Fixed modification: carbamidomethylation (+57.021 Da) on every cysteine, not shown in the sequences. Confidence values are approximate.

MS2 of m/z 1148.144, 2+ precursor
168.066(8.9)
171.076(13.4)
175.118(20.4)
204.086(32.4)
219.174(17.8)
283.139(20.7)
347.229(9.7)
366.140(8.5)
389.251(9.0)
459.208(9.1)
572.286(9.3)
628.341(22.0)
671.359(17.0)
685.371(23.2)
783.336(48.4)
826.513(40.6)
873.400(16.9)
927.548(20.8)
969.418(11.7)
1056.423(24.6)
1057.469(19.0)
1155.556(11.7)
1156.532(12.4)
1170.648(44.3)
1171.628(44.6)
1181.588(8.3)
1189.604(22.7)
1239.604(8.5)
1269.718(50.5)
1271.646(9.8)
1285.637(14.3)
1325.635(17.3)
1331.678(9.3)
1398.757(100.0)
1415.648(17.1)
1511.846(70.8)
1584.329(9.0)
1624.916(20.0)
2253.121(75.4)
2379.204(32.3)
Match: LVSEELLLEVNETPVAGLTIR 90%
Modifications: none
Chemical formula: C102H175N25O34
Intensity explained: 41%
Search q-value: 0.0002
Protein match: Membrane-associated guanylate kinase, WW and PDZ domain-containing protein 2 (MAGI2, Q86UL8)
Location: 60-80
Assignments:
y1 175.118
y3 389.251
int(SEEL) 459.208
b6 671.359
y8 826.513
y9 927.548
y11 1170.648
y12 1269.718
y13 1398.757
y14 1511.846
y15 1624.916

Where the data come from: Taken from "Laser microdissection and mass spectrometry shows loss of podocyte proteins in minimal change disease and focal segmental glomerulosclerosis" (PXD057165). The sample analysed here came from Homo sapiens. Sample details: material: kidney glomeruli (laser-microdissected, FFPE biopsy); clinical group: membranous nephropathy. The protease here was trypsin. Spectrometer: Q Exactive.